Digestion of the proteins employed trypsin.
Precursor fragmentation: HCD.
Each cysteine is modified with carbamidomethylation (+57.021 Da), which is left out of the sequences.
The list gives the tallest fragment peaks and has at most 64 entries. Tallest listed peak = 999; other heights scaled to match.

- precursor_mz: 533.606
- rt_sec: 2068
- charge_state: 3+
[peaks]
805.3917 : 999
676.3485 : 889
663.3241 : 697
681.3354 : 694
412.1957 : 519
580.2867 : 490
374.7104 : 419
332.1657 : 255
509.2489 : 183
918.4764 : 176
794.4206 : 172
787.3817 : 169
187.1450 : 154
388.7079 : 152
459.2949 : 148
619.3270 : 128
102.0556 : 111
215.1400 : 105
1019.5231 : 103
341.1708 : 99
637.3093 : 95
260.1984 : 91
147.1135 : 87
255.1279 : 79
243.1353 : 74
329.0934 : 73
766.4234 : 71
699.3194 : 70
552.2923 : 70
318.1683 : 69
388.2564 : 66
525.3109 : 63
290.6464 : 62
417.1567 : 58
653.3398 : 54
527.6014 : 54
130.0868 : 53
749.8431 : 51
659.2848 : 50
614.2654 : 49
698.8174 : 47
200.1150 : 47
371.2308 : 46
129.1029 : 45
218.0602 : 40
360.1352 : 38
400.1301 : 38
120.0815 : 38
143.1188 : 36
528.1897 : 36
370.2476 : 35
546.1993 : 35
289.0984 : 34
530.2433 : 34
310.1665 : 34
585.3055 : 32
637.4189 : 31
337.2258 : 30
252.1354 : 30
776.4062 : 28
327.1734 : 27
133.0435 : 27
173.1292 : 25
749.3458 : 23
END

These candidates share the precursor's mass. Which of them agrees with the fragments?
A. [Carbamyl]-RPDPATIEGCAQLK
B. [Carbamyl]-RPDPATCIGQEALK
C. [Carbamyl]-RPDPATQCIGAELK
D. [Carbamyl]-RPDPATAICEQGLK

It's A: [Carbamyl]-RPDPATIEGCAQLK. Counting the matched b and y ions gives 19 for A, 12 for B, 12 for C and 12 for D.

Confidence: almost certain
Matched peaks: 147.1135 [y1]; 260.1984 [y2]; 388.2564 [y3]; 459.2949 [y4]; 619.3270 [y5]; 310.1665 [y5++]; 676.3485 [y6]; 805.3917 [y7]; 918.4764 [y8]; 1019.5231 [y9]; 200.1150 [b1]; 412.1957 [b3]; 509.2489 [b4]; 255.1279 [b4++]; 580.2867 [b5]; 290.6464 [b5++]; 681.3354 [b6]; 341.1708 [b6++]; 794.4206 [b7]; 129.1029 [y1-H2O]; 130.0868 [y1-NH3]; 370.2476 [y3-H2O]; 371.2308 [y3-NH3]; 787.3817 [y7-H2O]; 585.3055 [y11-H2O++]; 663.3241 [b6-H2O]; 332.1657 [b6-H2O++]; 776.4062 [b7-H2O]; 388.7079 [b7-H2O++]; 552.2923 [a5]; 653.3398 [a6]; 766.4234 [a7]; 527.6014 [precursor-H2O+++]; 187.1450 [internal-TI-CO]; 215.1400 [internal-TI]; 218.0602 [internal-GC]; 243.1353 [internal-IE]; 289.0984 [internal-GCA]; 360.1352 [internal-CAQ]; 417.1567 [internal-GCAQ]; 102.0556 [E immonium]; 133.0435 [C(cam) immonium]